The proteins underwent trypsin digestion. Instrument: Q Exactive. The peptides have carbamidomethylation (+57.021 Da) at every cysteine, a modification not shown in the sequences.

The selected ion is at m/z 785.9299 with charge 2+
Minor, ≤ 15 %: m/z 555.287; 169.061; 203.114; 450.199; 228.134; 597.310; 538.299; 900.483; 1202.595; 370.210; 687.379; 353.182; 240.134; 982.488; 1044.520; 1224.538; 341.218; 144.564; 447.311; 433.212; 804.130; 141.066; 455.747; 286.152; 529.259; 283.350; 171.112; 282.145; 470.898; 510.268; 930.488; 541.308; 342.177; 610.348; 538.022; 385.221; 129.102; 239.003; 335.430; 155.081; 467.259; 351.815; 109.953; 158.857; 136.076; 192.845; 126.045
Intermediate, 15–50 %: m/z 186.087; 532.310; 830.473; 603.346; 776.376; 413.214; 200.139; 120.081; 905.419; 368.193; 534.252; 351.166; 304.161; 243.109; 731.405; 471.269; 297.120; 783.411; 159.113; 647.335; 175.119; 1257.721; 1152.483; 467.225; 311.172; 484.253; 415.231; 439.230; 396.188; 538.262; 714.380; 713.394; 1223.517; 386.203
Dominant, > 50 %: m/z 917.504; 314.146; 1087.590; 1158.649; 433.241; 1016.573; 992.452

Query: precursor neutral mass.
The neutral mass is 1569.845 Da, from (m/z − 1.00728) × 2.

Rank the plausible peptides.
ANQVAAVSVQAVGTQK
Match confidence: confident, 99%
Alternatives: n/a

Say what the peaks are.
y4 at 433.24; y5 at 532.31; y6 at 603.35; y7 at 731.41; y8 at 830.47; y9 at 917.50; y10 at 1016.57; y12 at 1158.65; y13 at 1257.72; b2 at 186.09; b3 at 314.15; b4 at 413.21; b5 at 484.25; b6 at 555.29; y1-H2O at 129.10; y4-H2O at 415.23; y7-H2O at 713.39; y7-NH3 at 714.38; y9-NH3 at 900.48; b2-NH3 at 169.06; b3-NH3 at 297.12; b4-NH3 at 396.19; b5-NH3 at 467.23; b6-NH3 at 538.26; a3 at 286.15; a4 at 385.22; internal VA at 171.11; internal QV-CO at 200.14; internal QV at 228.13; internal NQ at 243.11; internal VAAV at 341.22; internal NQV at 342.18; internal QVAA at 370.21; internal SVQA at 386.20